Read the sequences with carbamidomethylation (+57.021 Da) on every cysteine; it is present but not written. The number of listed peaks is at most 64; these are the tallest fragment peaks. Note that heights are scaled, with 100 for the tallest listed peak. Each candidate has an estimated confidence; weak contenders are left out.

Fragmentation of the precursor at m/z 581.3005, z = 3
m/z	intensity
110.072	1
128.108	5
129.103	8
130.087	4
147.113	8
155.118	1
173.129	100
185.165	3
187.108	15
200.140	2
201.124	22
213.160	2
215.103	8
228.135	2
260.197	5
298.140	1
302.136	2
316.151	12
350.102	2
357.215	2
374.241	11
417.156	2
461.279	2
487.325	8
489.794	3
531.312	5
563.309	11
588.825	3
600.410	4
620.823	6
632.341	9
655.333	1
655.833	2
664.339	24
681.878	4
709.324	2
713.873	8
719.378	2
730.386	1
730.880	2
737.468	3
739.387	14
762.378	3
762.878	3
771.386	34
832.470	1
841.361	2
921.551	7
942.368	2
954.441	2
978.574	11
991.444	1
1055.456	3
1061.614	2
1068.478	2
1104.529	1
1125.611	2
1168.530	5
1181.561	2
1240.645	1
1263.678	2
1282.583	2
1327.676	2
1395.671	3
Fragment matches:
* 147.113 = y1
* 260.197 = y2
* 374.241 = y3
* 487.325 = y4
* 600.410 = y5
* 737.468 = y6
* 921.551 = y8
* 461.279 = y8(2+)
* 978.574 = y9
* 489.794 = y9(2+)
* 1125.611 = y10
* 563.309 = y10(2+)
* 1240.645 = y11
* 620.823 = y11(2+)
* 1327.676 = y12
* 664.339 = y12(2+)
* 713.873 = y13(2+)
* 771.386 = y14(2+)
* 201.124 = b2
* 316.151 = b3
* 129.103 = y1-H2O
* 130.087 = y1-NH3
* 357.215 = y3-NH3
* 1061.614 = y10-CH4SO
* 531.312 = y10-CH4SO(2+)
* 588.825 = y11-CH4SO(2+)
* 1263.678 = y12-CH4SO
* 632.341 = y12-CH4SO(2+)
* 655.333 = y12-H2O(2+)
* 655.833 = y12-NH3(2+)
* 681.878 = y13-CH4SO(2+)
* 739.387 = y14-CH4SO(2+)
* 762.378 = y14-H2O(2+)
* 762.878 = y14-NH3(2+)
* 298.140 = b3-H2O
* 173.129 = a2
* 187.108 = int(VS)
* 200.140 = int(IN-CO)
* 215.103 = int(VD)
* 228.135 = int(IN)
* 302.136 = int(DVS)
* 350.102 = int(SDM[Oxidation])
* 110.072 = immonium H
Proposed peptides:
#1 TVDVSDM[Oxidation]GPSHIINIK, probability 0.99
Mods: oxidation on M7 | Chemical formula: C74H124N20O26S | Calculated mass: 1740.8716 Da | Error: +4.6 ppm | Species: Homo sapiens

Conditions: The sample derives from Homo sapiens. Enzyme used for proteolysis: trypsin. Fragmentation was done with HCD.